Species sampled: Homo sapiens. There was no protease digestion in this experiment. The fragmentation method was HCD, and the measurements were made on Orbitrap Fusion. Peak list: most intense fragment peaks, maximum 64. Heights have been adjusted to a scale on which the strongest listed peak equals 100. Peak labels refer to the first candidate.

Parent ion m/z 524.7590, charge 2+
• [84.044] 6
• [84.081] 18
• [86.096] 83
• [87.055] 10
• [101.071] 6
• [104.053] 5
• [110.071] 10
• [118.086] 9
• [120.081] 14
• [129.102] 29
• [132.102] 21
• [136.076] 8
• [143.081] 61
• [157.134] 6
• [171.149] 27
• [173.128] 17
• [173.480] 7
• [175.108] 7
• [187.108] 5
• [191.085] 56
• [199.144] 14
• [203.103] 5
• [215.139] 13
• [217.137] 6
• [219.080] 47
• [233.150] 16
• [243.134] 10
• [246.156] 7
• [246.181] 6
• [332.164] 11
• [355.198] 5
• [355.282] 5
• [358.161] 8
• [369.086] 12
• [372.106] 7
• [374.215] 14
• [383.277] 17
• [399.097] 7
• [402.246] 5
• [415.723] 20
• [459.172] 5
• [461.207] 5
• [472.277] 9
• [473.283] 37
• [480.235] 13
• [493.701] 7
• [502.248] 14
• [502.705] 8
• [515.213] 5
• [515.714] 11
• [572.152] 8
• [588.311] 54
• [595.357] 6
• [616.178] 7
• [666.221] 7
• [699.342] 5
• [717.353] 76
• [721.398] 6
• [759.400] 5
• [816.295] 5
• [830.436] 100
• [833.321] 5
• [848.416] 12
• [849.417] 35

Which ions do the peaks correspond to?
84.044: imm E-H2O
86.096: imm L/I
101.071: imm Q
104.053: imm M
191.085: a2
215.139: internal LE-CO
219.080: b2
243.134: internal LE
246.156: y2
332.164: b3
358.161: internal LED
374.215: y3
415.723: y7++
461.207: b4
473.283: y4
480.235: b8++
588.311: y5
699.342: y6-H2O
717.353: y6
830.436: y7

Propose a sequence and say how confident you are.
SMLEDVQRA (confident)

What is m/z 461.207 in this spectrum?
The peak at m/z 461.207 is the ion b4, which here means the first 4 residues (SMLE), charge 1+.

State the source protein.
RNA-binding protein 28 (RBM28, Q9NW13), residues 53 to 61.

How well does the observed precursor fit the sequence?
The error is +1.5 ppm relative to the theoretical m/z of 524.7582.

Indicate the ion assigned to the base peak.
m/z 830.436 corresponds to y7, i.e. the last 7 residues (LEDVQRA), charge 1+.